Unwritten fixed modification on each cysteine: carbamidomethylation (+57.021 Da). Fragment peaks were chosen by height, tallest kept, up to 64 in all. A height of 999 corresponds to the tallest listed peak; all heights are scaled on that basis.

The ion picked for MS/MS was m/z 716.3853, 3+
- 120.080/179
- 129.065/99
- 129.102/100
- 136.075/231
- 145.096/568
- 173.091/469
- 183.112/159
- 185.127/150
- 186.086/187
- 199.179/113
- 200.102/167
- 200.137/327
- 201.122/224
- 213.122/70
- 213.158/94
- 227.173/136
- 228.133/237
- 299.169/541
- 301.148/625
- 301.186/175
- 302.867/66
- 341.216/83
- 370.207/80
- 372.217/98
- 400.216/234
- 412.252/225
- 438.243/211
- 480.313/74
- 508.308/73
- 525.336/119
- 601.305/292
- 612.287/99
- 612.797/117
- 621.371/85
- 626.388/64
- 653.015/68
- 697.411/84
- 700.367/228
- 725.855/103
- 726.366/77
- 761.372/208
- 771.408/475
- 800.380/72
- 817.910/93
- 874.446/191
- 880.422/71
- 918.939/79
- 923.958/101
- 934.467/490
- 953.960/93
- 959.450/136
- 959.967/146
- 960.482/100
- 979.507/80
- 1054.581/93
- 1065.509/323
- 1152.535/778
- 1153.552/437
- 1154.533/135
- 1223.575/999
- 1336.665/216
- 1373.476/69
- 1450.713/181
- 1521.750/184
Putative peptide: TAQVLLANIASMYAVYHGPK, secure
Observed mass: 2146.134 Da | Cleavage: one end was not made by the enzyme
Fragment ions: y1-H2O at 129.102, imm(Y) at 136.075, a2 at 145.096, b2 at 173.091, internal LA at 185.127, internal AN at 186.086, internal LL-CO at 199.179, internal AQ at 200.102, internal QV-CO at 200.137, internal VL at 213.158, internal LL at 227.173, internal QV at 228.133, internal AQV at 299.169, b3 at 301.148, y3 at 301.186, internal QVL at 341.216, internal ANIA at 370.207, b4 at 400.216, internal AQVL at 412.252, y4 at 438.243, y5 at 601.305, y11^2 at 612.287, b6 at 626.388, b7 at 697.411, y6 at 700.367, y13^2 at 725.855, y14^2 at 761.372, y7 at 771.408, y15^2 at 817.910, y16^2 at 874.446, b17^2 at 923.958, y8 at 934.467, y18-NH3^2 at 979.507, y9 at 1065.509, y10 at 1152.535, y11 at 1223.575, y12 at 1336.665, y13 at 1450.713, y14 at 1521.750

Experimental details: The enzyme used for digestion was trypsin. MS2 spectra: HCD, acquired on Orbitrap Exploris 480.